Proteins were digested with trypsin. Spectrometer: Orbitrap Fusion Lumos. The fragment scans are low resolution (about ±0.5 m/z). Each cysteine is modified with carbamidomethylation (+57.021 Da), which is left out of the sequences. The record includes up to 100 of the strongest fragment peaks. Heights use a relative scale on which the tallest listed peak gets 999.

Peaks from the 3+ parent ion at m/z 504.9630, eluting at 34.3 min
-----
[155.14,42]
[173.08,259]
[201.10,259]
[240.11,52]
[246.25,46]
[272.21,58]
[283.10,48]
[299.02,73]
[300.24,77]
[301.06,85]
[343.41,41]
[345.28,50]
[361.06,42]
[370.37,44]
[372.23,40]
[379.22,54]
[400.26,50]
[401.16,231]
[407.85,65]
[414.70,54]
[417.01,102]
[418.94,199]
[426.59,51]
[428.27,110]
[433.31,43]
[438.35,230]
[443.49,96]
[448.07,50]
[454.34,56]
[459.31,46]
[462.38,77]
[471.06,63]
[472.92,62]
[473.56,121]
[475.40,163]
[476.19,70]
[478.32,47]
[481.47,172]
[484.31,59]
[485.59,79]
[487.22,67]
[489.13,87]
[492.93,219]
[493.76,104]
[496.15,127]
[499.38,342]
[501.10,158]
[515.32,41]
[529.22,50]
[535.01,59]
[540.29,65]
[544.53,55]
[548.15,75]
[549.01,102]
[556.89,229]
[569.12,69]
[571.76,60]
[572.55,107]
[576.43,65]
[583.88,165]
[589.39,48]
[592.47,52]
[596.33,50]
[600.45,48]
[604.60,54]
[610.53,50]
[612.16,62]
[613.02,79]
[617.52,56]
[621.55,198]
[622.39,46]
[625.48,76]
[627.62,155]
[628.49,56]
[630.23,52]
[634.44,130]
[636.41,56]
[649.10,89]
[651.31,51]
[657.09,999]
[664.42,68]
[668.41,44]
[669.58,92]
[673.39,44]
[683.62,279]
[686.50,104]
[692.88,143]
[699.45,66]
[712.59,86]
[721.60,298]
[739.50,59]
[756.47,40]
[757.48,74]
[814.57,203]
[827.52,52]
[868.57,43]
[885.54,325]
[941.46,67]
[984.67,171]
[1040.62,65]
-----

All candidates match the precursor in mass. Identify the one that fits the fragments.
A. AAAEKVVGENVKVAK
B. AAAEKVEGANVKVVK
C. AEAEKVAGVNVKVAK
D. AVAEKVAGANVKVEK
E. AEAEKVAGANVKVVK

AEAEKVAGANVKVVK, labeled E.

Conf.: 99%
Peak labels: 173.08 is a2, 201.10 is b2, 246.25 is y2, 345.28 is y3, 401.16 is b4, 407.85 is y8^2, 438.35 is y13^3, 443.49 is y9^2, 481.47 is y14^3, 492.93 is y10^2, 499.38 is p-18^3, 529.22 is b5, 556.89 is y11^2, 572.55 is y5, 621.55 is y12^2, 634.44 is b13^2, 657.09 is y13^2, 686.50 is y6, 699.45 is b7, 712.59 is y14-18^2, 721.60 is y14^2, 756.47 is b8, 757.48 is y7, 814.57 is y8, 827.52 is b9, 885.54 is y9, 941.46 is b10, 984.67 is y10, 1040.62 is b11